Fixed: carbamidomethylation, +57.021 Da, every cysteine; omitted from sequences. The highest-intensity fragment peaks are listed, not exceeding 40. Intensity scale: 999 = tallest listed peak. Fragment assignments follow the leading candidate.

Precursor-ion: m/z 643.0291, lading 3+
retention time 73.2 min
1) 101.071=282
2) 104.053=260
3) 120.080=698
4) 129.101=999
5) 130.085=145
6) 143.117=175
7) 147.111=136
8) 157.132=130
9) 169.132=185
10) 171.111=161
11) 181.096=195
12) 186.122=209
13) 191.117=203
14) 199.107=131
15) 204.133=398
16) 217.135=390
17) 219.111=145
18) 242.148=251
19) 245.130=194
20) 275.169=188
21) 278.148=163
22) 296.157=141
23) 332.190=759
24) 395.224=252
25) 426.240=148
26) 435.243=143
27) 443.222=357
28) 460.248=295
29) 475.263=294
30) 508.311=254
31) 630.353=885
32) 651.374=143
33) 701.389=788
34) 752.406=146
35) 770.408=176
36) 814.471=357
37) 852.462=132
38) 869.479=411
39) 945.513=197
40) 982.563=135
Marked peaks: y1-H2O (129.101), y7 (630.353), y8 (701.389), y4 (332.190), Imm-F (120.080), b8 (869.479), y2 (204.133), int. IM-CO (217.135), y5-NH3 (443.222), y9 (814.471), y5 (460.248), b4 (475.263), Imm-Q (101.071), Imm-M (104.053), int. PPTVI (508.311), int. PPTV (395.224), int. LQ (242.148), y2-H2O (186.122), a2 (191.117), y10 (945.513), int. PT-H2O (181.096), int. IM (245.130), y3 (275.169), b7 (770.408), int. GL-CO (143.117), b5-NH3(2+) (278.148), int. GL (171.111), b8-H2O(2+) (426.240), b7-H2O (752.406), y1-NH3 (130.085), b2 (219.111), b8(2+) (435.243), int. PPT (296.157), y1 (147.111), b9 (982.563), b8-NH3 (852.462), int. PT (199.107)
Best candidate: FAKQPPTVIMLAGLQGAGK
Match confidence: confident, 99%
PTMs: none
Monoisotopic mass: 1926.0761 Da
Precursor error: -5.5 ppm
Protein: Signal recognition particle protein (ffh, O69874)
Protein positions: 129-147
Protein's organism: Streptomyces coelicolor
Observed mass: 1926.065 Da
Order not fixed by the main ion series: F1-A2, K3-Q4, P5-T7, G13-L14

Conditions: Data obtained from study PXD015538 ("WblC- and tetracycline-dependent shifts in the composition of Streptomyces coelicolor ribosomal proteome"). Sample from Streptomyces coelicolor A3(2). Recorded for this sample: strain: A3(2); material: 70S ribosome fraction; genotype: wild type; treatment: untreated. The protease here was trypsin. The peptide ions were fragmented by HCD; the mass spectrometer was Q Exactive.